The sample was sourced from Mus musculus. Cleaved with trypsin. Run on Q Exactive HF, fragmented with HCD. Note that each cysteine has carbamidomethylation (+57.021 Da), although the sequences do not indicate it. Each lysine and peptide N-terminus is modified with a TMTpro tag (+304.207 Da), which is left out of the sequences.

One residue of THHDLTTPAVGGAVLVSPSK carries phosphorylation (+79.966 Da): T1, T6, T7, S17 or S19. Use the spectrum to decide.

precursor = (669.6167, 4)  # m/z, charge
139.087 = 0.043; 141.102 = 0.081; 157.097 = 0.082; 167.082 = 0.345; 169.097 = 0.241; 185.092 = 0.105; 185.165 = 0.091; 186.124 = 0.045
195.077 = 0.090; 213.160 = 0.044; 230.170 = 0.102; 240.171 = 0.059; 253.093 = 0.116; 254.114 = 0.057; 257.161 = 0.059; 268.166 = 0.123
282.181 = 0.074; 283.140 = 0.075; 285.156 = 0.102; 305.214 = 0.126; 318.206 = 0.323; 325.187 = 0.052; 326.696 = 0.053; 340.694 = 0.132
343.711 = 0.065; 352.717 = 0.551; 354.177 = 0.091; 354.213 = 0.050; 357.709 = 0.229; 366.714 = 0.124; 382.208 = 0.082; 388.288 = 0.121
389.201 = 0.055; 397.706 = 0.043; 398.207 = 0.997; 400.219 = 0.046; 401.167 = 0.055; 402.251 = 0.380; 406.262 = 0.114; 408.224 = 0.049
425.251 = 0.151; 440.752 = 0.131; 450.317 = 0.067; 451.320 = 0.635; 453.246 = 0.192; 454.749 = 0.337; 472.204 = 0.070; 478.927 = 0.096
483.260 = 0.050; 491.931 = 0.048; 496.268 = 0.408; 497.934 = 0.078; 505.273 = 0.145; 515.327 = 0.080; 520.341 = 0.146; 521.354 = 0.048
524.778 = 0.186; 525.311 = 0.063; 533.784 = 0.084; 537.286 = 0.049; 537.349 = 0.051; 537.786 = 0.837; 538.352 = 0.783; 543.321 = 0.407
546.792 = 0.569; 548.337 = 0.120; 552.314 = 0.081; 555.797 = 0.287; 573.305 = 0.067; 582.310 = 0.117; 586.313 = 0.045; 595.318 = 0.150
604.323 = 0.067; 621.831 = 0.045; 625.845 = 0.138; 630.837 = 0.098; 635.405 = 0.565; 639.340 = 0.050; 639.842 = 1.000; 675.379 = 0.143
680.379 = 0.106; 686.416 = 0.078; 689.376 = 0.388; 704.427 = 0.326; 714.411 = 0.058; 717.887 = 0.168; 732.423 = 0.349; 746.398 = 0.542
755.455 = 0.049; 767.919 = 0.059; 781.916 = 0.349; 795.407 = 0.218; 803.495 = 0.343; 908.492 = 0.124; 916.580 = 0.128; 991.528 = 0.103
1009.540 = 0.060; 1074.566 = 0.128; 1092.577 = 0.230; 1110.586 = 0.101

Ion evidence (y3^2 at 318.206, y2 at 538.352 and y3 at 635.405) fits S17, not S19. The signal assigned to b9^2 at 639.842, b10^2 at 689.376 and b12^2 at 746.398 is compatible with S17 and not with T7. Checked against b9^2 at 639.842, b10^2 at 689.376 and b12^2 at 746.398: S17 fits, no fit for T6. The site of modification is S17; the peptide is THHDLTTPAVGGAVLVS[Phospho]PSK.

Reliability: confident, 99%
Peak assignments: int. PA-CO (141.102), int. VG (157.097), int. PS-H2O (167.082), int. PA (169.097), int. PS (185.092), int. VL-CO (185.165), int. VL (213.160), int. HD (253.093), int. PAV (268.166), int. AVGG (285.156), tag ion (305.214), y3^2 (318.206), int. PAVG (325.187), b3^2 (340.694), y4-H3PO4^2 (352.717), int. PAVGG (382.208), b4-H2O^2 (389.201), b4^2 (398.207), y5-H3PO4^2 (402.251), b1 (406.262), y1 (451.320), int. PAVGGA (453.246), b5^2 (454.749), b11^3 (478.927), b6-H2O^2 (496.268), b12^3 (497.934), b6^2 (505.273), a2 (515.327), y2-H2O (520.341), b2-H2O (525.311), y2 (538.352), b2 (543.321), b7-H2O^2 (546.792), b7^2 (555.797), b8-H2O^2 (595.318), b8^2 (604.323), b9-H2O^2 (630.837), y3 (635.405), b9^2 (639.842), b3 (680.379), b10^2 (689.376), y4-H3PO4 (704.427), b11^2 (717.887), b12^2 (746.398), b13^2 (781.916), b4 (795.407), y5-H3PO4 (803.495), b5 (908.492), y6-H3PO4 (916.580), b6-H2O (991.528), b6 (1009.540), b7-H2O (1092.577), b7 (1110.586)